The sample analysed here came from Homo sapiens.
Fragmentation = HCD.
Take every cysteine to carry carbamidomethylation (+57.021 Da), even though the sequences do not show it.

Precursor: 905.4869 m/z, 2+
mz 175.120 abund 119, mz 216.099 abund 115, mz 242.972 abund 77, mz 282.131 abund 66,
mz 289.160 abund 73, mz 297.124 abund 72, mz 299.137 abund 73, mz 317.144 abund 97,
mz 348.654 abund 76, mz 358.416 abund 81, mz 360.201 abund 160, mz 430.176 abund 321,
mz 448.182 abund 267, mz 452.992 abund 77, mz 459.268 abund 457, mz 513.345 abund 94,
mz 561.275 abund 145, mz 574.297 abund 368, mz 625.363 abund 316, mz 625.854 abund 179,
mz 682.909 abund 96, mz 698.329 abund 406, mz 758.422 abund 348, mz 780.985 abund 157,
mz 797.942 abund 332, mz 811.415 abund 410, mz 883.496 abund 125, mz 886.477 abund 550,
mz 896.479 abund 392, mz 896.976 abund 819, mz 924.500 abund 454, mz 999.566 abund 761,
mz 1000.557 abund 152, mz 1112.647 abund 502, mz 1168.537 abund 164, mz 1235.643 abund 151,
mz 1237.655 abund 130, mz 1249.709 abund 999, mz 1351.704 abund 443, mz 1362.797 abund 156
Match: SQTMIHLLQALDVANR [0.99]
Mods: none
Calculated monoisotopic mass: 1808.9567 Da
Precursor error: +1.4 ppm
Intensity explained: 84%
Protein match: Small ribosomal subunit protein mS39 (PTCD3, Q96EY7)
Protein positions: 490-505
Taxon: Homo sapiens
Neutral mass: 1808.959 Da
Peak identities:
- y1, 175.120
- b2, 216.099
- y2, 289.160
- b3-H2O, 299.137
- b3, 317.144
- y3, 360.201
- b4-H2O, 430.176
- b4, 448.182
- y4, 459.268
- b5, 561.275
- y5, 574.297
- y11^2+, 625.363
- b6, 698.329
- y7, 758.422
- y14^2+, 797.942
- b7, 811.415
- y8, 886.477
- precursor-H2O^2+, 896.479
- precursor-NH3^2+, 896.976
- b8, 924.500
- y9, 999.566
- y10, 1112.647
- y11, 1249.709
- b12, 1351.704
- y12, 1362.797